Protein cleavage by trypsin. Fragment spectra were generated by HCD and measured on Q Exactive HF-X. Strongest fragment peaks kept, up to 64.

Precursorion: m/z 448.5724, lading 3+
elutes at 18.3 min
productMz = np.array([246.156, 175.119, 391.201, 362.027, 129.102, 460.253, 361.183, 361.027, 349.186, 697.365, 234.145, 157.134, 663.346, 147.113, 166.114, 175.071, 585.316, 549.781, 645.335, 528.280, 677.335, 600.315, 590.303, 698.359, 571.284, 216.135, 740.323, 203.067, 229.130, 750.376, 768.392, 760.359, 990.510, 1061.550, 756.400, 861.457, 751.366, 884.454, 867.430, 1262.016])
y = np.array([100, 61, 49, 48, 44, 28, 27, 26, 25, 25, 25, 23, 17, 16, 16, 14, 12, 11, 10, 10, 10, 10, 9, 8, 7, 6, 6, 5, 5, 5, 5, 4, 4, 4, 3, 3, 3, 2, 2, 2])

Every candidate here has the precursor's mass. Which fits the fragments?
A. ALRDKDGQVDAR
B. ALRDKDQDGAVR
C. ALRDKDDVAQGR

Best fit: A
Matching b and y ions: 9 for A, 3 for B and 3 for C.

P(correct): 0.99
Assignments: 246.16 y(2), 175.12 y(1), 460.25 y(4), 361.18 y(3), 157.13 a(2), 549.78 b(10)++, 645.34 y(6), 571.28 y(5)-NH3, 229.13 y(2)-NH3, 760.36 y(7), 756.40 b(7), 884.45 b(8), 867.43 b(8)-NH3